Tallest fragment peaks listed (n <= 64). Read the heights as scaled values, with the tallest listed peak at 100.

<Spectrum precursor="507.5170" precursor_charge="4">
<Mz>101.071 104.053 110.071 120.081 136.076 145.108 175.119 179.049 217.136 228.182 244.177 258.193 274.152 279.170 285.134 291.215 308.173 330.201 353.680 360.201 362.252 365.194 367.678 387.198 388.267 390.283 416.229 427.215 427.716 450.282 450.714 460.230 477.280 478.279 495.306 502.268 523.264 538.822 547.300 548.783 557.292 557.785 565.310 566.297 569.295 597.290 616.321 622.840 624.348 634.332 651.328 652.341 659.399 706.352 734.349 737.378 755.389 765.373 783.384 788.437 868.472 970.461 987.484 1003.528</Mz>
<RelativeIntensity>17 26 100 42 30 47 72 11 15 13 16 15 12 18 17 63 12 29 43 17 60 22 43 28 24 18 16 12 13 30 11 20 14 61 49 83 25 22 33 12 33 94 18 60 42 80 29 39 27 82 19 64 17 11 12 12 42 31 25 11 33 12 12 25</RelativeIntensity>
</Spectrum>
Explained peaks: 101.071: imm Q, 104.053: imm M, 136.076: imm Y, 145.108: cleaved tag, 175.119: y_1, 308.173: b_1, 330.201: y_4^2, 365.194: b_2, 387.198: y_3, 450.282: a_3, 478.279: b_3, 502.268: y_7^2, 547.300: b_4-18, 557.292: y_8-18^2, 557.785: y_8-17^2, 565.310: b_4, 566.297: y_8^2, 622.840: y_9^2, 624.348: a_5, 634.332: b_5-18, 652.341: b_5, 659.399: y_4, 755.389: a_6, 765.373: b_6-18, 783.384: b_6, 788.437: y_5, 1003.528: y_7
Peptide: [+144.1021]-YGISSMIQSQEK[+144.1021]PDR
Confidence: firm
Monoisotopic mass: 2026.0397 Da
Precursor error: -0.4 ppm
Matched intensity: 52%
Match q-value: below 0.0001
Species: Mus musculus
Stretches of unproven order: S9-Q10, P13-D14

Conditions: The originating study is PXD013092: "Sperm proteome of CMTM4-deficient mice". Source species: Mus musculus. Recorded for this sample: material: sperm; itraq mix: Cmtm4 knockout and wild type. Protein cleavage by trypsin. Spectrometer: Q Exactive.